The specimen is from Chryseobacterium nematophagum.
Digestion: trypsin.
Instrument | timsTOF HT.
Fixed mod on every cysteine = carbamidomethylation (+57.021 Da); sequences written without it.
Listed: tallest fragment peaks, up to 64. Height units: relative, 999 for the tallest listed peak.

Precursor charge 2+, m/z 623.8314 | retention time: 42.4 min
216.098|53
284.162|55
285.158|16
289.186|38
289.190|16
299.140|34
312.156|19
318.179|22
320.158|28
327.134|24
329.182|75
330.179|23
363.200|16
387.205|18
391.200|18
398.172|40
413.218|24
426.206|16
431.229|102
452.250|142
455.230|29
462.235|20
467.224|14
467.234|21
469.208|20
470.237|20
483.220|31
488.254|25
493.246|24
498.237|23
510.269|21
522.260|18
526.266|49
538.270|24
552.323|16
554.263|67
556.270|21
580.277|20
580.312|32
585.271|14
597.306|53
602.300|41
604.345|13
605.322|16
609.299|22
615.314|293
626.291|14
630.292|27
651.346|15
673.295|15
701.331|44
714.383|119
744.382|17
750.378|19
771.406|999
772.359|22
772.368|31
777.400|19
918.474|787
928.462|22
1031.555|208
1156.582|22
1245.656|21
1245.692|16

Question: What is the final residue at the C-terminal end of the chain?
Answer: K (lysine).

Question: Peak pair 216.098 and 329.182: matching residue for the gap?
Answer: The step is 113.084; leucine or isoleucine (L/I) has residue mass 113.084 and matches it.

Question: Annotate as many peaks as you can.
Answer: 289.186 y3, 452.250 y4, 615.314 y5, 714.383 y6, 771.406 y7, 918.474 y8, 1031.555 y9, 216.098 b2, 329.182 b3, 312.156 b3-NH3, 777.400 b7-H2O, 299.140 internal-YY-CO, 318.179 internal-LFG, 327.134 internal-YY, 398.172 internal-YYA, 469.208 internal-YYAA

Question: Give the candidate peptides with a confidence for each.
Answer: TNLFGVYYAAK
Confidence in the match: 99%
Alternatives: none

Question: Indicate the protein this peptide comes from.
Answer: 3-ketoacyl-ACP reductase (D1631_14880, A0A3M7TKE1), residues 112 to 122; it is shared, with other genes numbering 1.